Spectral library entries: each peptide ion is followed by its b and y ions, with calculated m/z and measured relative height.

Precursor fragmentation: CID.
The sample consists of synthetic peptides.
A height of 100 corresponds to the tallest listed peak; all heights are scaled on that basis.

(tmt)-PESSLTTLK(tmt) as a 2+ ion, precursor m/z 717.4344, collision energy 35
327.223	1	b1
376.276	84	y1
446.289	1	y6++
456.266	83	b2
489.360	45	y2
543.298	34	b3
590.407	51	y3
630.330	53	b4
691.455	82	y4
743.414	42	b5
804.539	38	y5
844.461	43	b6
891.571	45	y6
945.509	28	b7
978.603	100	y7
1058.593	29	b8
1107.646	15	y8

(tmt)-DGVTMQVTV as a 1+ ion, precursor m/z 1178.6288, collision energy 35
345.197	3	b1
402.219	3	b2
501.287	12	b3
602.335	13	b4
733.375	19	b5
834.439	1	y8
861.434	77	b6
960.502	100	b7
1061.550	55	b8

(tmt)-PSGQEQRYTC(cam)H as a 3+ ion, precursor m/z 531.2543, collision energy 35
156.077	6	y1
316.107	2	y2
414.255	2	b2
417.155	2	y3
432.693	22	y6++
471.276	3	b3
497.214	7	y7++
506.772	11	b7++
580.218	5	y4
588.304	6	b8++
589.754	1	y9++
599.335	4	b4
638.828	23	b9++
718.843	100	b10++
728.378	27	b5
864.378	1	y6

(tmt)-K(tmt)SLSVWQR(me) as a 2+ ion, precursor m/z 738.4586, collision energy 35
317.193	2	y2
437.792	13	b4++
487.326	23	b5++
503.272	6	y3
580.366	39	b6++
587.428	24	b1
602.341	4	y4
644.395	100	b7++
674.460	11	b2
689.373	10	y5
787.544	11	b3
802.457	8	y6
874.576	16	b4
889.489	40	y7
973.645	29	b5
1159.724	23	b6
1287.782	32	b7